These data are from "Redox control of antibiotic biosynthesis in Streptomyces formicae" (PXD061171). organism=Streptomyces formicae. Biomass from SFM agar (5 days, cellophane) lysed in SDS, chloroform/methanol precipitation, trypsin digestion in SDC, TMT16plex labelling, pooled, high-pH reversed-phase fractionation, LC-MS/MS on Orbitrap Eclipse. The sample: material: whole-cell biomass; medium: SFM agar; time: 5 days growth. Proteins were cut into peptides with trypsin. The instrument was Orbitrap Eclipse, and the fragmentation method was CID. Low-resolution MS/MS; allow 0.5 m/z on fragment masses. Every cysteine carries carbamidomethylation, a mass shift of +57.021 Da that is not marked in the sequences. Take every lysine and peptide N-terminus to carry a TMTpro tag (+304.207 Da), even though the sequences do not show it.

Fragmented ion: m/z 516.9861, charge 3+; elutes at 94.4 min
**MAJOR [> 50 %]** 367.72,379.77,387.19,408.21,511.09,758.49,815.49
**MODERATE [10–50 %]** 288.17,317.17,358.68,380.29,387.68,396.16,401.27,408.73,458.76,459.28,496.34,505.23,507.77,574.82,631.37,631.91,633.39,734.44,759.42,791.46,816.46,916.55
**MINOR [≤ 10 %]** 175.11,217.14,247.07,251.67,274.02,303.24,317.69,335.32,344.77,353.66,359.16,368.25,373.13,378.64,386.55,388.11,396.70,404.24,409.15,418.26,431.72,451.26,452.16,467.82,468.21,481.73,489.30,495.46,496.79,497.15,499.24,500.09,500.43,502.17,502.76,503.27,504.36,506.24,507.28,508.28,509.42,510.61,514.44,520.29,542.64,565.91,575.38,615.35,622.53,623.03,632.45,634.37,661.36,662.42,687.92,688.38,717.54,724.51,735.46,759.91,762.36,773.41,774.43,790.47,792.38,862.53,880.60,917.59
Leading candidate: TNLTGPFLLLR
ID confidence: confident
Also possible: none in contention
Calculated monoisotopic mass: 1547.9360 Da
Bond coverage: 9 of 10
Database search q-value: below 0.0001
Protein: 3-oxoacyl-[acyl-carrier protein] reductase (KY5_0757c, A0A291Q2R5)
Location: 106-116
Taxon: Streptomyces formicae
Measured neutral mass: 1547.936 Da
Order not fixed by the main ion series: T1-N2
Annotated peaks: y1 = 175.11, y2 = 288.17, y3 = 401.27, y4 = 514.44, y5 = 661.36, y6 = 758.49, y6 2+ = 379.77, y7 = 815.49, y7 2+ = 408.21, y8 = 916.55, y8 2+ = 458.76, b2 = 520.29, b3 = 633.39, b3 2+ = 317.17, b4 = 734.44, b4 2+ = 367.72, b5 = 791.46, b5 2+ = 396.16, b8 2+ = 574.82, b9 2+ = 631.37, b10 2+ = 687.92, y4-H2O = 496.34, b5-H2O = 773.41, b5-H2O 2+ = 387.19, precursor-H2O 3+ = 511.09, b3 isotope = 634.37, b4 isotope = 735.46, y6 isotope = 759.42, b5 isotope = 792.38, y7 isotope = 816.46, y8 isotope = 917.59